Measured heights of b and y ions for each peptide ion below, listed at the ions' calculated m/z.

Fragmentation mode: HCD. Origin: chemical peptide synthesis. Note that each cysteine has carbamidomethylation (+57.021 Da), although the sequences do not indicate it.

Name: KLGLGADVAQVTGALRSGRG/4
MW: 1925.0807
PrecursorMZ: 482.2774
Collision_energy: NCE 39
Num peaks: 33
232.140 15 y2
242.186 31 b2
266.651 8 y5++
289.162 24 y3
299.208 27 b3
323.193 12 y6++
325.189 10 y10+++
328.192 22 b7++
358.712 48 y7++
376.194 125 y4
377.727 9 b8++
387.222 280 y8++
412.292 46 b4
437.746 920 y9++
469.313 68 b5
487.281 999 y10++
532.295 13 y5
540.350 105 b6
543.301 225 y17+++
551.310 909 y11++
586.828 586 y12++
636.363 39 y13++
641.362 25 b14++
645.379 8 y6
655.377 696 b7
693.876 20 y14++
754.446 220 b8
757.905 10 y16++
773.438 17 y8
814.447 9 y17++
825.483 69 b9
874.485 35 y9
953.541 25 b10

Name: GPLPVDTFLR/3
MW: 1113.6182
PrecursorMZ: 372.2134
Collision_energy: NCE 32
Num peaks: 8
155.081 999 b2
175.119 692 y1
268.166 164 b3
288.203 696 y2
365.218 108 b4
435.271 184 y3
536.319 61 y4
651.346 47 y5

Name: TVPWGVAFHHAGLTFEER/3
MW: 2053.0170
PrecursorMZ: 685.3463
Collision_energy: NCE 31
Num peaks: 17
175.119 412 y1
201.123 225 b2
304.162 180 y2
341.164 61 y5++
530.265 139 y9++
580.273 166 y4
598.794 119 y10++
681.320 45 y5
707.847 148 y12++
785.892 774 y14++
794.404 57 y6
851.426 999 y7
878.931 433 y15++
922.463 325 y8
927.458 611 y16++
1059.522 250 y9
1196.581 46 y10

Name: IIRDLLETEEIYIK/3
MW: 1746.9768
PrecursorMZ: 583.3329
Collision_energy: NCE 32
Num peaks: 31
147.113 263 y1
227.175 47 b2
249.655 85 b4++
260.197 220 y2
306.197 52 b5++
362.739 17 b6++
383.277 34 b3
397.718 8 y6++
423.260 388 y3
427.261 18 b7++
448.242 45 y7++
477.785 28 b8++
498.303 374 b4
536.344 240 y4
542.306 12 b9++
606.827 17 b10++
611.388 999 b5
665.387 393 y5
724.472 697 b6
761.412 65 y12++
794.429 297 y6
817.954 61 y13++
853.514 427 b7
895.477 425 y7
954.562 62 b8
1024.520 182 y8
1083.604 28 b9
1137.604 10 y9
1212.647 57 b10
1325.731 17 b11
1488.794 11 b12

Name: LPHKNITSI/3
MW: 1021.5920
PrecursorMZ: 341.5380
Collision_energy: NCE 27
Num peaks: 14
110.071 170 H immonium
132.102 999 y1
211.144 303 b2
219.134 293 y2
295.674 75 b5++
348.203 125 b3
352.216 47 b6++
402.740 97 b7++
406.735 133 y7++
433.266 43 y4
446.256 221 b8++
455.261 147 y8++
590.341 215 b5
703.425 93 b6